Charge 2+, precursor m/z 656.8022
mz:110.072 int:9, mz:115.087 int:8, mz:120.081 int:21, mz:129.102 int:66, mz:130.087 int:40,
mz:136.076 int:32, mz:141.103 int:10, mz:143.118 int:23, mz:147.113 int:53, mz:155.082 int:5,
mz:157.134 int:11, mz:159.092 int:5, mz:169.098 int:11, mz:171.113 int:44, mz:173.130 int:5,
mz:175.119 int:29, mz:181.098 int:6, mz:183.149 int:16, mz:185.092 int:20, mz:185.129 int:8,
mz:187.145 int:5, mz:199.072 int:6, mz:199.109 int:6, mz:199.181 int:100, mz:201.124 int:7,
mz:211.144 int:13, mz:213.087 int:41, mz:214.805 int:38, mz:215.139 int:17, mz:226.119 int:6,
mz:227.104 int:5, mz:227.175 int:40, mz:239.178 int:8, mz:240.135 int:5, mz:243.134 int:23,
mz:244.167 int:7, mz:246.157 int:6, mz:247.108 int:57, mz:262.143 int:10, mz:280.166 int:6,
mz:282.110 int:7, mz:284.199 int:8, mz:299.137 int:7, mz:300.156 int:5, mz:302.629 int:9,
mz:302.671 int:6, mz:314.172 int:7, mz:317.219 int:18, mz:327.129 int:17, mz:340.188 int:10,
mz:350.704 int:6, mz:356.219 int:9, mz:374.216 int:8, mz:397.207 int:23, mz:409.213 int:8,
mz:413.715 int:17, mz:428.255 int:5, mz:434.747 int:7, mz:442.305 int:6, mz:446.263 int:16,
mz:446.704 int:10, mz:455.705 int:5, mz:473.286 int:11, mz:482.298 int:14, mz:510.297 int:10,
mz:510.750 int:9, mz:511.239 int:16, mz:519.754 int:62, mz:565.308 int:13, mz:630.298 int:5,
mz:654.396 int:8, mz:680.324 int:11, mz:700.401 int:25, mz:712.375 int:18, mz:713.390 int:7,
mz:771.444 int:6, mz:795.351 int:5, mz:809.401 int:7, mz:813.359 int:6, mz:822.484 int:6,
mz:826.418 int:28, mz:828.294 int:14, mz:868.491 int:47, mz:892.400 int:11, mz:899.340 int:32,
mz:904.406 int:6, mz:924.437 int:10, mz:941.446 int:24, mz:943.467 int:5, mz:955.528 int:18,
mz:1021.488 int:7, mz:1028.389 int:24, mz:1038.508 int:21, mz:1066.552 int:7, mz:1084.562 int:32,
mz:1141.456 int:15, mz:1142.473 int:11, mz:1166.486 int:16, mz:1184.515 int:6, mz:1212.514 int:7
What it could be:
#1 (pyro)-QYPDNFRFDK	firm
PTMs: cyclisation to pyroglutamate on the N-terminus
Elemental formula: C61H81N15O18
Theoretical neutral mass: 1311.5884 Da
Mass error: +1.1 ppm
Bonds covered: 8 of 9
Species: Brachypodium distachyon
Measured neutral mass: 1311.590 Da
What each peak is:
imm(F) 120.08
y1-H2O 129.10
y1-NH3 130.09
imm(Y) 136.08
y1 147.11
a2 247.11
y2 262.14
int PDN 327.13
y3 409.21
y6^2 413.72
y8-H2O^2 510.75
y8-NH3^2 511.24
y8^2 519.75
y4 565.31
int PDNFR 630.30
y5 712.38
y6-NH3 809.40
y6 826.42
b7 904.41
y7-NH3 924.44
y7 941.45
y8-NH3 1021.49
y8 1038.51
b9 1166.49
y9-NH3 1184.52

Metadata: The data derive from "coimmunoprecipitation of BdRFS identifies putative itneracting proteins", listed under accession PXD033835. Sampled organism(s): Brachypodium distachyon. Sample conditions: material: leaf; health: healthy; extract: co-immunoprecipitation eluate, in-gel trypsin digest. Digested with trypsin. The instrument in this experiment was Q Exactive HF; ions were fragmented by HCD.